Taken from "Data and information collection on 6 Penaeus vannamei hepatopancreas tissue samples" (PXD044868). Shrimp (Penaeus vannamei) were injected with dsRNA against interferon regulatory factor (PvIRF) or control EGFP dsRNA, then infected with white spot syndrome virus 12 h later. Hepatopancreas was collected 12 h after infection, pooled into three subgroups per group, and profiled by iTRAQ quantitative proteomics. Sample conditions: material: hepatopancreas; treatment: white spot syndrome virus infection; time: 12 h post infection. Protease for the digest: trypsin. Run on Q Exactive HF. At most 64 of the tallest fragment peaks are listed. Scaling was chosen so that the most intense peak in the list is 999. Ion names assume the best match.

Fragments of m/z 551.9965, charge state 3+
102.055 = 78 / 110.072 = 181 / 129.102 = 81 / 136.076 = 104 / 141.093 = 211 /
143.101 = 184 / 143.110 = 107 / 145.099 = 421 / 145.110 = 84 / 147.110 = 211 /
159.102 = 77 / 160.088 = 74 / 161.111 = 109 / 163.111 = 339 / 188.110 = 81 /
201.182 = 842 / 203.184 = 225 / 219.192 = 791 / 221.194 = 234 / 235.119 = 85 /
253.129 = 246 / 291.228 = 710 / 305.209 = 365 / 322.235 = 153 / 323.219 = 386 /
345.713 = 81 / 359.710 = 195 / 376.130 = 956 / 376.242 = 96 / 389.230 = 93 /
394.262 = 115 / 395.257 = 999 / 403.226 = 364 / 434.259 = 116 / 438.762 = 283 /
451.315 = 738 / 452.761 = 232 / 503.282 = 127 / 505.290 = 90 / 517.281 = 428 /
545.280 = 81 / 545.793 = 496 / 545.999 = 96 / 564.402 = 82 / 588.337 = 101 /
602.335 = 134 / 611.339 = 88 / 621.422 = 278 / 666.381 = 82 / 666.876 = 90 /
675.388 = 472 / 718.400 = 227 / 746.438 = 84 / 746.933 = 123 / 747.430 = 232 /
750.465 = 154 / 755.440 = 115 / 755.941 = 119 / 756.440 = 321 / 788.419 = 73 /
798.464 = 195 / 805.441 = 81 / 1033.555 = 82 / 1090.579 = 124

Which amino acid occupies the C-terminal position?
K = lysine.

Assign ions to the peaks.
451.315 -> y1, 564.402 -> y2, 621.422 -> y3, 750.465 -> y4, 359.710 -> b3 2+, 805.441 -> b4, 403.226 -> b4 2+, 452.761 -> b5 2+, 1033.555 -> b6, 517.281 -> b6 2+, 1090.579 -> b7, 545.793 -> b7 2+, 602.335 -> b8 2+, 588.337 -> y8-H2O 2+, 788.419 -> b4-NH3, 102.055 -> imm(E)

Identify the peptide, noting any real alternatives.
[+304.2054]-RQESVEGLK[+304.2054] (prob. 99%)

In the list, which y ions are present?
y1, y2, y3 and y4.